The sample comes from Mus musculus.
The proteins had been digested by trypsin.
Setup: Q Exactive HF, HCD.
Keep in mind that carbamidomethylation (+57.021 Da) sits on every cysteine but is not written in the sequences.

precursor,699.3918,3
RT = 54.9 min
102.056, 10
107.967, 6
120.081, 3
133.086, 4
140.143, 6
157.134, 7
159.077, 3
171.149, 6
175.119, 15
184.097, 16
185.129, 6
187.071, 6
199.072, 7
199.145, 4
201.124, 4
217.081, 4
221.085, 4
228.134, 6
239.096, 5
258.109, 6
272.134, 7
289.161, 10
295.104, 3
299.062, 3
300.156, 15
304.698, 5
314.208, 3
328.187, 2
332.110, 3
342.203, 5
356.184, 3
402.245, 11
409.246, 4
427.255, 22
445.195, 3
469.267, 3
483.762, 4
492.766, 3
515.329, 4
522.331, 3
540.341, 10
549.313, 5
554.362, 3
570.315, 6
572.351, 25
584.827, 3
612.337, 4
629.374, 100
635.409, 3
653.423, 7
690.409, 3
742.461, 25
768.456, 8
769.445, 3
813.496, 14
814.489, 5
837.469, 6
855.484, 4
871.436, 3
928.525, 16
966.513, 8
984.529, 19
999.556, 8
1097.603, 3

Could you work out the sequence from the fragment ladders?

The precursor sits at m/z 699.3918 with charge 3+, so the neutral mass is 2095.154 Da.

For the y series, read from the C-terminus and start from water plus a proton (19.018):
y1 175.119: +156.101 = R
y2 289.161: +114.042 = N
y3 402.245: +113.084 = L/I
y4 515.329: +113.084 = L/I
y5 572.351: +57.022 = G
y6 629.374: +57.023 = G
y7 742.461: +113.087 = L/I
y8 813.496: +71.035 = A
y9 928.525: +115.029 = D
y10 999.556: +71.031 = A
From the last y ion to the intact peptide (MH+): 1096.60 = a gap, not read here

b series (read from the N-terminus; start 1.007, a proton):
b2 199.145: +198.138 = maybe V + V
b(n) 427.255: +228.110 = a gap, perhaps D + L/I, or E + V, or M + P
b(n) 540.341: +113.086 = L/I
b(n) 653.423: +113.082 = L/I
b(n) 768.456: +115.033 = D
b(n) 855.484: +87.028 = S
b(n) 984.529: +129.045 = E
b(n) 1097.603: +113.074 = L/I

These singly charged ions give only part of the sequence: [gap 198.138][gap 228.110]LLDSELADALGGLLNR. L is written for L/I.

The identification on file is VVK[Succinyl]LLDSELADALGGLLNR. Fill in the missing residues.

198.138 Da is VV, whose residues add up to 198.137.
228.110 Da is K[Succinyl], whose residues add up to 228.111.
Its calculated mass is 2095.152 Da, and the precursor gives 2095.154.

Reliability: near certain, 99%
Assigned peaks:
- y6, 629.374
- y5, 572.351
- y7, 742.461
- b3, 427.255
- b8, 984.529
- y9, 928.525
- y1, 175.119
- int. LAD, 300.156
- y8, 813.496
- y3, 402.245
- imm(E), 102.056
- b4, 540.341
- y2, 289.161
- y10, 999.556
- b8-H2O, 966.513
- b6, 768.456
- y2-NH3, 272.134
- int. LA-CO, 157.134
- int. SE-H2O, 199.072
- b5, 653.423
- a2, 171.149
- int. AD, 187.071
- int. ADA, 258.109
- int. LN, 228.134
- int. K[Succinyl]LLD, 570.315
- b7-H2O, 837.469
- int. LA, 185.129
- int. K[Succinyl]L, 342.203
- b9(2+), 549.313
- int. SE, 217.081
- y4, 515.329
- b3-H2O, 409.246
- b8-H2O(2+), 483.762
- b2, 199.145
- b7, 855.484
- int. AD-CO, 159.077
- b10(2+), 584.827
- b8(2+), 492.766
- b5-H2O, 635.409
- int. DSE, 332.110
- b4-H2O, 522.331
- int. LDSE, 445.195
- int. K[Succinyl]L-CO, 314.208
- b9, 1097.603
- int. VK[Succinyl], 328.187